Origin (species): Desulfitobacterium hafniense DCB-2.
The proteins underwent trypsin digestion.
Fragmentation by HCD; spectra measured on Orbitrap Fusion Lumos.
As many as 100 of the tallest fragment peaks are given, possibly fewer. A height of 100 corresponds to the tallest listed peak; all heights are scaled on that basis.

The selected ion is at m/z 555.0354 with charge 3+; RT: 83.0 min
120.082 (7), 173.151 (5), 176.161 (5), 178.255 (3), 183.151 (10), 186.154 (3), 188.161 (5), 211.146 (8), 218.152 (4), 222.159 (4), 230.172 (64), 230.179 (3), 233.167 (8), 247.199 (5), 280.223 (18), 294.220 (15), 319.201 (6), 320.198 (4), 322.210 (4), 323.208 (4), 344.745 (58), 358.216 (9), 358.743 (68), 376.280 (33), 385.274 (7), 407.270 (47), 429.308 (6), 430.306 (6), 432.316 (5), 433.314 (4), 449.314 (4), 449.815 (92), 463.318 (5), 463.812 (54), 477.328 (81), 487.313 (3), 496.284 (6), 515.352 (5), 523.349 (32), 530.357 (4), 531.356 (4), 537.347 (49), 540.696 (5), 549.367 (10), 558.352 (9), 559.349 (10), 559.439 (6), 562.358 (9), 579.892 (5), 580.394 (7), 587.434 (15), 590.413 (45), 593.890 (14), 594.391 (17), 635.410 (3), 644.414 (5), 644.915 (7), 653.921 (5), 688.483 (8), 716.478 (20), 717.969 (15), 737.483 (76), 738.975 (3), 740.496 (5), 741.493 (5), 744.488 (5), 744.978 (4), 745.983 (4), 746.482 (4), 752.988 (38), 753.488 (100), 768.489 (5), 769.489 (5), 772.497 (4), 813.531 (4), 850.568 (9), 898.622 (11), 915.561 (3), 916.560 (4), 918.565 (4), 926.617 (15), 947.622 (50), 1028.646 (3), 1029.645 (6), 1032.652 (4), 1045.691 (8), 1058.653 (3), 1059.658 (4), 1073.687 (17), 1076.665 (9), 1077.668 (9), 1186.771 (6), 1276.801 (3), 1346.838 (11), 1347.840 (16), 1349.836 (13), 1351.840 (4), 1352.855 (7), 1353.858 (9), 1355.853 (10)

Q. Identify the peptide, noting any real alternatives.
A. [+229.1629]-K[+229.1629]EPIFITK[+229.1629] (99%)

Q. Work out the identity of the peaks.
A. [(120.082, "Imm-F"), (183.151, "int PI-CO"), (211.146, "int PI"), (230.172, "whole tag"), (294.220, "b1²⁺"), (358.216, "int PIF"), (358.743, "b2²⁺"), (376.280, "y1"), (407.270, "b3²⁺"), (463.812, "b4²⁺"), (477.328, "y2"), (537.347, "b5²⁺"), (559.439, "a1"), (587.434, "b1"), (590.413, "y3"), (593.890, "b6²⁺"), (594.391, "b6²⁺+i"), (635.410, "b7-H2O²⁺"), (644.414, "b7²⁺"), (644.915, "b7²⁺+i"), (688.483, "a2"), (716.478, "b2"), (737.483, "y4"), (813.531, "b3"), (850.568, "y5"), (898.622, "a4"), (926.617, "b4"), (947.622, "y6"), (1045.691, "a5"), (1058.653, "y7-H2O"), (1059.658, "y7-H2O+i"), (1073.687, "b5"), (1076.665, "y7"), (1077.668, "y7+i"), (1186.771, "b6")]

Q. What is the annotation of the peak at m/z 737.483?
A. m/z 737.483, ion y4, the last 4 residues (FITK), charge 1+.

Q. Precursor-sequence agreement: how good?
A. By calculation the m/z is 555.0302, which means an error of +9.3 ppm.

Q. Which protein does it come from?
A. Antitoxin (Dhaf_3189, B8G1F7), residues 24 to 31.